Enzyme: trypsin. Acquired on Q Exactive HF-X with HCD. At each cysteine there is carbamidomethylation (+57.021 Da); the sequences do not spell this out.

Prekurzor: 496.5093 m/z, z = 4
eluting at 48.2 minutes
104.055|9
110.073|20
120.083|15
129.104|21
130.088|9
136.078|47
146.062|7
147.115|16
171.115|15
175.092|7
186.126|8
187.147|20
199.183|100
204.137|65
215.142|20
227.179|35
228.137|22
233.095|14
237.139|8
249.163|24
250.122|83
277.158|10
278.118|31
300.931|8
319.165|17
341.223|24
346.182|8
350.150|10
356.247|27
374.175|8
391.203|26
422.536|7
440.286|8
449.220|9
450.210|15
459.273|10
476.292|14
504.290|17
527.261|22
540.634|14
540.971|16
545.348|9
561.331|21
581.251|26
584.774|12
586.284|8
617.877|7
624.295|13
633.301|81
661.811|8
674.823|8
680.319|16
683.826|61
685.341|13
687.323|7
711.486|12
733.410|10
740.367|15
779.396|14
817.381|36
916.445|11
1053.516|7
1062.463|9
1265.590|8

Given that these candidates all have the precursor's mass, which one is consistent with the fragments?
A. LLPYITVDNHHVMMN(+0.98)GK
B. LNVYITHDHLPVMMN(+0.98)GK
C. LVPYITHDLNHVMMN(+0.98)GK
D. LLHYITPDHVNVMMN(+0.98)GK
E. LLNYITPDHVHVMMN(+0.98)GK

The peptide is LLNYITPDHVHVMMN(+0.98)GK (E).

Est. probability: 0.99
What each peak is: y1 at 147.115, y2 at 204.137, y3 at 319.165, y4 at 450.210, y5 at 581.251, y6 at 680.319, y7 at 817.381, y8 at 916.445, y9 at 1053.516, y9^2 at 527.261, y10^2 at 584.774, y11 at 1265.590, y11^2 at 633.301, y11^3 at 422.536, y12^2 at 683.826, y13^2 at 740.367, y15^3 at 586.284, b2 at 227.179, b3 at 341.223, b4 at 504.290, y1-H2O at 129.104, y1-NH3 at 130.088, y2-H2O at 186.126, y11-H2O^2 at 624.295, y12-H2O^2 at 674.823, a2 at 199.183, a4 at 476.292, int IT-CO at 187.147, int IT at 215.142, int LN at 228.137, int HV at 237.139, int YI-CO at 249.163, int NY-CO at 250.122, int YI at 277.158, int NY at 278.118, int PDH at 350.150, int LNY at 391.203, int PDHV at 449.220, Imm-M at 104.055, Imm-H at 110.073, Imm-Y at 136.078